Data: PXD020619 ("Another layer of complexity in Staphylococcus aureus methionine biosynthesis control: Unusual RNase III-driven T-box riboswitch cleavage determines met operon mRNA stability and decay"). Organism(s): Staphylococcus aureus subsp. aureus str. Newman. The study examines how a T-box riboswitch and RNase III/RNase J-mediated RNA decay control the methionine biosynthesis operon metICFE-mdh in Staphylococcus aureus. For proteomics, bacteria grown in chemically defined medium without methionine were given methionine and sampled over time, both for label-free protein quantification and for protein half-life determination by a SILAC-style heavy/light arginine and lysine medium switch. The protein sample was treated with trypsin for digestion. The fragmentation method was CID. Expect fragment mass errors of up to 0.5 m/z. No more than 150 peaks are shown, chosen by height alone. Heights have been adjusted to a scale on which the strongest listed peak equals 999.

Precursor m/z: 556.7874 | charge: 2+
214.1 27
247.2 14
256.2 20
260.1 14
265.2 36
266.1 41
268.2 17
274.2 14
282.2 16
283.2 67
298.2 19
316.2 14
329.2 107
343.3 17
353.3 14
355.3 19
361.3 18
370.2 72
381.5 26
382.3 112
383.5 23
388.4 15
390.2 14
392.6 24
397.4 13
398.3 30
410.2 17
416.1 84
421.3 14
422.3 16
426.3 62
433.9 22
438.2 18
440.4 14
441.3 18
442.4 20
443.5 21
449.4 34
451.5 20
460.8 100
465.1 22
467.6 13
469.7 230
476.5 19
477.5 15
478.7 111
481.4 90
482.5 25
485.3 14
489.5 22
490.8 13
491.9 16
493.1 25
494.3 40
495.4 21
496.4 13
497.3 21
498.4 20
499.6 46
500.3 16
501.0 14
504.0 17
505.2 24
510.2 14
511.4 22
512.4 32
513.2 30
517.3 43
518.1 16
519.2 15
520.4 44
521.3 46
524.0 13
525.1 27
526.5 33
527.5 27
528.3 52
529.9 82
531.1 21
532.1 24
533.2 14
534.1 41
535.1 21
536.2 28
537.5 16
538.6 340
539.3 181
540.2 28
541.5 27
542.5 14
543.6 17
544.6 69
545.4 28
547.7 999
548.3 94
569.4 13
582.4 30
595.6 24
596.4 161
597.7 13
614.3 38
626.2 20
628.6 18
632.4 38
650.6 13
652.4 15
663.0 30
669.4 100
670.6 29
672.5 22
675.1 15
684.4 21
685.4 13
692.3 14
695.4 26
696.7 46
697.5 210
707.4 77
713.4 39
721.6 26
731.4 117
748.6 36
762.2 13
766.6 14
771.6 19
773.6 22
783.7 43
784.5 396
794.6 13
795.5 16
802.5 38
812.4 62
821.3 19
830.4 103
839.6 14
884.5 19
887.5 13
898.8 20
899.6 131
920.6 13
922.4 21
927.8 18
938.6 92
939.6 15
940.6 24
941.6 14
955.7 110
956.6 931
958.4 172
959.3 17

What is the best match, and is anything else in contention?
GVGDSTDVVQK[+8.0142] - 99%

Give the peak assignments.
b3 214.1 | y2-H2O 265.2 | y2 283.2 | b4 329.2 | y3 382.3 | b5 416.1 | y9-H2O++ 469.7 | y9++ 478.7 | y4 481.4 | y4 13C 482.5 | b6 517.3 | precursor-H2O++ 547.7 | y5 596.4 | b7-H2O 614.3 | b7 632.4 | y6 697.5 | b8-H2O 713.4 | b8 731.4 | y7 784.5 | b9-H2O 812.4 | b9 830.4 | y8 899.6 | y9-H2O 938.6 | y9-H2O 13C 939.6 | b10-H2O 940.6 | b10-H2O 13C 941.6 | y9 956.6 | b10 958.4 | b10 13C 959.3